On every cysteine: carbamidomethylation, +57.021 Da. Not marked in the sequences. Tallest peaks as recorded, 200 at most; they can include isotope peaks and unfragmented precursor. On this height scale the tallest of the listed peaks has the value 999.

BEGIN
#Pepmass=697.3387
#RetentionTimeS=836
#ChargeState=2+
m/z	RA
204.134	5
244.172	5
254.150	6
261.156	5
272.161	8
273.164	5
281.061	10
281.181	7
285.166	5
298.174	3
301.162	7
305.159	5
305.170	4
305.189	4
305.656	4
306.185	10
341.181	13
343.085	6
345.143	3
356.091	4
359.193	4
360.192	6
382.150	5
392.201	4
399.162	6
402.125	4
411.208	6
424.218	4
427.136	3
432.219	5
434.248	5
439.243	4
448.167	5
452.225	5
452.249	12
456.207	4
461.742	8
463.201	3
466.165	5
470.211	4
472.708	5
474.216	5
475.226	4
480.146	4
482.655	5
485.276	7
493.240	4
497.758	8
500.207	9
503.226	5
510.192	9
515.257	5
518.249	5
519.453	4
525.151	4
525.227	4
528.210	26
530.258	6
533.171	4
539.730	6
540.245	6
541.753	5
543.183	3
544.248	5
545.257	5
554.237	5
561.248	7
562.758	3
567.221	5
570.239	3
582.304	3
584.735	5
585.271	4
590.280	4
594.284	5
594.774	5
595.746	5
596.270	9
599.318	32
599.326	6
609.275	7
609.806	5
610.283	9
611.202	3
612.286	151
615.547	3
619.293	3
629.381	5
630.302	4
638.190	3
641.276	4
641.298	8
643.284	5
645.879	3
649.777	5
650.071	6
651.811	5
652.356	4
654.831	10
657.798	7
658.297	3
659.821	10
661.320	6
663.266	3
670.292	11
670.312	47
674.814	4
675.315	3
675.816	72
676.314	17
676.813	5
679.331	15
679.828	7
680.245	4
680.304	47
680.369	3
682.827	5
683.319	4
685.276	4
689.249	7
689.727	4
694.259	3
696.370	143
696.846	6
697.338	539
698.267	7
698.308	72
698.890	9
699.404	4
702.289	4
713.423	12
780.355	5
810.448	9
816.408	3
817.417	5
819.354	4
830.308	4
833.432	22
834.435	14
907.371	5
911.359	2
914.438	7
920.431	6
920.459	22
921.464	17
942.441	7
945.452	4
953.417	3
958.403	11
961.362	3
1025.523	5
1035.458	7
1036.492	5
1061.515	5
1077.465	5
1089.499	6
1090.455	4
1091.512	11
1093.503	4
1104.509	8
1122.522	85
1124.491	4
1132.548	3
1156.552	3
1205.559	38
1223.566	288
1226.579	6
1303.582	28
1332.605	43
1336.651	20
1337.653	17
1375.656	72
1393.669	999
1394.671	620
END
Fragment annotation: y2 +GK (204.134) | y4 +FT (452.249) | y5 +F (599.318) | y7 +HP (833.432) | y8 +S (920.459) | y9^2+ +D (518.249) | y10 +S (1122.522) | y11 +T (1223.566) | y11^2+ (612.286) | y12 +I (1336.651) | b3 +GIT (272.161) | b4 +S (359.193) | b5 +D (474.216) | b6 +S (561.248) | b10 (1089.499) | b10^2+ (545.257) | y7-NH3 (816.408) | y8-NH3^2+ (452.225) | y10-H2O (1104.509) | y11-H2O (1205.559) | y12-H2O^2+ (659.821) | b3-H2O (254.150) | b4-H2O (341.181) | b5-H2O (456.207) | b7-H2O (680.304) | parent^2+ (697.338) | parent (1393.669) | internal PFFT (493.240) | y7 M+1 (834.435) | y8 M+1 (921.464) | y12 M+1 (1337.653) | parent M+1 (1394.671)
Rank 1: GITSDSHPFFTGK (0.99)
PTMs: none; Error: -3.2 ppm; Bond coverage: 10 of 12; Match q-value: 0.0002; Protein: 50S ribosomal protein L31 (Amuc_1430, B2UKX9); Precursor neutral mass: 1392.663 Da; Residues the ladder does not order: H7-P8, G12-K13

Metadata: Organism of origin: Akkermansia muciniphila ATCC BAA-835. Cell pellets lysed in 8 M urea, reduced, FASP alkylation and trypsin digestion, C18 ZipTip desalting; nanoElute C18 (25 cm Aurora) separation on a timsTOF Pro in positive DDA-PASEF mode; spectral counting (NSAF) quantification. Sample details: strain: ATCC BAA-835; treatment: monoculture; medium: BHI base medium; material: cell pellet; time: 24 h. Enzymatic digestion was performed using trypsin. Which instrument? timsTOF Pro.